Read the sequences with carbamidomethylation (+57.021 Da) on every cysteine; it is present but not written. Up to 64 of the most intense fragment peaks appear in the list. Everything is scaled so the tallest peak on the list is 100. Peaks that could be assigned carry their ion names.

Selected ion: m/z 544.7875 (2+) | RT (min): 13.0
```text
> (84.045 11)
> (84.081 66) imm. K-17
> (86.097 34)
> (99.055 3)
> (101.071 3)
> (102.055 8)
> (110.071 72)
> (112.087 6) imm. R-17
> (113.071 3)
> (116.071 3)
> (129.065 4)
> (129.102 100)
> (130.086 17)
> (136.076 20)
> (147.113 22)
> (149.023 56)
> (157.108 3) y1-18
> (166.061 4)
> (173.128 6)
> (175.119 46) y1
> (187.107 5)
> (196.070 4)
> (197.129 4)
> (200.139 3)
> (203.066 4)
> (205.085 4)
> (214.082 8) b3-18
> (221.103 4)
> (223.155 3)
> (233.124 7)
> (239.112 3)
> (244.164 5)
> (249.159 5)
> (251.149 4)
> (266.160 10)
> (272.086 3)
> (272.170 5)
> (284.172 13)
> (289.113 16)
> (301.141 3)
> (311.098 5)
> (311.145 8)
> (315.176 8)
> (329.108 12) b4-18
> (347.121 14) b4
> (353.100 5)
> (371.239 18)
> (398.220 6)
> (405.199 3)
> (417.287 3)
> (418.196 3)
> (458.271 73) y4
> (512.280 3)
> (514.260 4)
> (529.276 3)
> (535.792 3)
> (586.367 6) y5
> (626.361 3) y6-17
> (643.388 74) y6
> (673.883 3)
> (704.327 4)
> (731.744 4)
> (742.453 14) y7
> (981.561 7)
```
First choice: GSSDVGKPVSR, high
Chemical formula: C44H77N15O17 | Calculated mass: 1087.5622 Da | Share of listed intensity explained: 37% | Bond coverage: 5 of 10 | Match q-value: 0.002 | Protein's organism: Schistosoma mansoni | Observed mass: 1087.560 Da | Order not fixed by the main ion series: G1-D4, P8-S10

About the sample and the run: Species: Schistosoma mansoni. Adult worms perfused from mice at 45 days, fixed in RNAlater, microdissected; sonicated, RapiGest denaturation, reduction/alkylation, trypsin digestion; nano-LC-MS/MS DDA on Q Exactive HF, Orbitrap Fusion (CID/HCD) or Q Exactive (geLC). Sample details: material: male head; time: adult, 45 days after mouse infection; sex: male. The enzyme used for digestion was trypsin.